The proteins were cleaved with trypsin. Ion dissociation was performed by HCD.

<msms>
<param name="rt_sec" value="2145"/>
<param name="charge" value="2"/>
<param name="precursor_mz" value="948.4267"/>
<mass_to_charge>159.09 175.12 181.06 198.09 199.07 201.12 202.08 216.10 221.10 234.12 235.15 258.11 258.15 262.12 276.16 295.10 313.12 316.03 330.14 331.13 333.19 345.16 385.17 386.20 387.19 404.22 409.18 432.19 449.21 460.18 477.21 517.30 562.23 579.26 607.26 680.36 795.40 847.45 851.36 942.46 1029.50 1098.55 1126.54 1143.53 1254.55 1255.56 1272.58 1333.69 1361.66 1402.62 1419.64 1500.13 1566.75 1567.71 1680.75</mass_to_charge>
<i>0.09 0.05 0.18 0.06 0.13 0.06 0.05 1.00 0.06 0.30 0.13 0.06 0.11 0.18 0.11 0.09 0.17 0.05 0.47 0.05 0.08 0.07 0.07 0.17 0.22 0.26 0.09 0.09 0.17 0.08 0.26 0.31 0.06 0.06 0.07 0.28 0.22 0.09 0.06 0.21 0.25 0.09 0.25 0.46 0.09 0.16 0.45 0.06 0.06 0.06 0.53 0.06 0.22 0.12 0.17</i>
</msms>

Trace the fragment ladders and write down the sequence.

The 2+ precursor at m/z 948.4267 corresponds to a neutral mass of 1894.839 Da.

y ions: C-terminus first, starting mass water plus a proton (19.018):
y2 276.16: +257.14 = tentatively E + K, or R + T, order unknown
y3 404.22: +128.06 = Q
y4 517.30: +113.08 = L/I
y5 680.36: +163.06 = Y
y6 795.40: +115.04 = D
y7 942.46: +147.06 = F
y8 1029.50: +87.04 = S
y9 1143.53: +114.03 = N
y10 1272.58: +129.05 = E
y11 1419.64: +147.06 = F
y13 1680.75: +261.11 = tentatively F + N, order unknown
Subtracting the last y ion from MH+: 215.10 = tentatively N + T, or Q + S, order unknown

b ladder (N-terminus first), start = proton (1.007):
b2 216.10: +215.09 = tentatively N + T, or Q + S, order unknown
b3 330.14: +114.04 = N
b4 477.21: +147.07 = F

These singly charged ions give only part of the sequence: <gap 215.09>NFFENSFDYLQ<gap 257.14>. L stands for leucine or isoleucine, which have the same mass.

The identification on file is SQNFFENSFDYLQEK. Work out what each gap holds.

215.09 Da is SQ, whose residues add up to 215.091.
257.14 Da is EK, whose residues add up to 257.138.
Total: 1894.837 Da calculated, 1894.839 Da from the precursor.

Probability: 99%
Interpreted peaks:
  276.16 y2+
  404.22 y3+
  517.30 y4+
  680.36 y5+
  795.40 y6+
  942.46 y7+
  1029.50 y8+
  1143.53 y9+
  1272.58 y10+
  1419.64 y11+
  1680.75 y13+
  216.10 b2+
  330.14 b3+
  477.21 b4+
  258.15 y2-H2O+
  386.20 y3-H2O+
  387.19 y3-NH3+
  1254.55 y10-H2O+
  1255.56 y10-NH3+
  1402.62 y11-NH3+
  198.09 b2-H2O+
  199.07 b2-NH3+
  313.12 b3-NH3+
  460.18 b4-NH3+
  607.26 b5-NH3+
  449.21 a4+
  202.08 internal-NS
  234.12 internal-NF-CO
  262.12 internal-NF
  331.13 internal-ENS